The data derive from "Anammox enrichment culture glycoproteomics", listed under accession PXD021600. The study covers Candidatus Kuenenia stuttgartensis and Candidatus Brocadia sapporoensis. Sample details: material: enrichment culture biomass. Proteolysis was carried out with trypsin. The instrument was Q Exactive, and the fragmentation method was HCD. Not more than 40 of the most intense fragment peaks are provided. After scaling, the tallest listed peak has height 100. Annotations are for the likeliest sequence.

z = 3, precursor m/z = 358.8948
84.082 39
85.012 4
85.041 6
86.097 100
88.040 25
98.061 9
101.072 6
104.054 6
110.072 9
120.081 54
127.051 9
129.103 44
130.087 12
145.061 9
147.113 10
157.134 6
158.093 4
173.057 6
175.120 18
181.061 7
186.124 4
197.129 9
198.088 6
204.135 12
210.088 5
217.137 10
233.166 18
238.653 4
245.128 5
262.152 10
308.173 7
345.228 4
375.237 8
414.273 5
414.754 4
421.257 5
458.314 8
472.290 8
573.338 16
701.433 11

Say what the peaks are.
175.120: y1 +R
345.228: y3 +AV
458.314: y4 +L
573.338: y5 +D
701.433: y6 +K
158.093: y1-NH3
472.290: y8-H2O++
233.166: a2
84.082: imm(K-NH3)
86.097: imm(L/I)
88.040: imm(D)
120.081: imm(F)

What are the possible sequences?
LFIKDLAVR
Confidence in the match: secure, 99%
Next best: none in contention

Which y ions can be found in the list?
y1, y3, y4, y5 and y6.

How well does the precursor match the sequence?
Calculated m/z 358.8938 implies an error of +2.7 ppm.

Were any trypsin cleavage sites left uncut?
The peptide has 1, after K4.

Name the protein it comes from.
Phosphoglycerate kinase (Pgk, Q1PZ80, Kuenenia stuttgartiensis), residues 4 to 12.